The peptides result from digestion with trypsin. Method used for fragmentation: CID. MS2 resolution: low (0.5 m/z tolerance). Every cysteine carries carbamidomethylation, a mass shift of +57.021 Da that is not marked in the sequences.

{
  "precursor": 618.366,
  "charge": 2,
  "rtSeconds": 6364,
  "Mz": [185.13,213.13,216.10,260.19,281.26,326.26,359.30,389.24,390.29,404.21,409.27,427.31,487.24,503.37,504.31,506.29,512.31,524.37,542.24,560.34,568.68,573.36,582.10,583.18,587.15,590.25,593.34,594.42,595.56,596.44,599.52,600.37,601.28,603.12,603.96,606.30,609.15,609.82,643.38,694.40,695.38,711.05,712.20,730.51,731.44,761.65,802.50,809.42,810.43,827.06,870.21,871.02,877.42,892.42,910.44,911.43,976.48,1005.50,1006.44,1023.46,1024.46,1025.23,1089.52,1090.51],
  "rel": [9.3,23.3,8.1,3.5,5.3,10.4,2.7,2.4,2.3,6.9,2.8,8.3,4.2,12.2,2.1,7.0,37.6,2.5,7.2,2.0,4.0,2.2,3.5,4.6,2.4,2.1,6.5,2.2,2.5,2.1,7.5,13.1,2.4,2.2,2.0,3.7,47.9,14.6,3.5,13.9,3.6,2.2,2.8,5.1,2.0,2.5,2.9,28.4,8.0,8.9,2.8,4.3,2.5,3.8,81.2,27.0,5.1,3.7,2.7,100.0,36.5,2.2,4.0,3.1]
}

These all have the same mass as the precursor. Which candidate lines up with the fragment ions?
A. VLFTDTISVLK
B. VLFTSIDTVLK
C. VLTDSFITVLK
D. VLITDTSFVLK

D. Matched b and y ions: 9 for A, 9 for B, 11 for C and 19 for D.

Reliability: 0.99
Assignments: 185.13 = a2, 213.13 = b2, 260.19 = y2, 326.26 = b3, 359.30 = y3, 409.27 = b4-H2O, 427.31 = b4, 503.37 = y9-H2O 2+, 506.29 = y4, 512.31 = y9 2+, 524.37 = b5-H2O, 542.24 = b5, 593.34 = y5, 594.42 = y5 isotope, 609.15 = p-H2O 2+, 643.38 = b6, 694.40 = y6, 695.38 = y6 isotope, 730.51 = b7, 731.44 = b7 isotope, 809.42 = y7, 810.43 = y7 isotope, 877.42 = b8, 892.42 = y8-H2O, 910.44 = y8, 911.43 = y8 isotope, 976.48 = b9, 1005.50 = y9-H2O, 1023.46 = y9, 1024.46 = y9 isotope, 1089.52 = b10, 1090.51 = b10 isotope